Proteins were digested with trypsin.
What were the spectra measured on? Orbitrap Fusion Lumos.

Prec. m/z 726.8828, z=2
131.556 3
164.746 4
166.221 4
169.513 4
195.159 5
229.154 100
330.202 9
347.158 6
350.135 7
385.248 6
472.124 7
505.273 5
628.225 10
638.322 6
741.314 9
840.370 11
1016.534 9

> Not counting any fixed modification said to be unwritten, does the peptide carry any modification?
Nope.

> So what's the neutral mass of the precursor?
The m/z less the proton mass (1.00728), all multiplied by 2, is 1451.751 Da.

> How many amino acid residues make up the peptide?
Residues: 13.

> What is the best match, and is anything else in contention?
  SDFYDIVLVATPL (very strong, 99%)

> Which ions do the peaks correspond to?
mz,ion
229.154,y2
330.202,y3
350.135,b3
628.225,b5
741.314,b6
840.370,b7

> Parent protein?
Prenylcysteine oxidase 1 (PCYOX1, Q9UHG3), residues 305 to 317.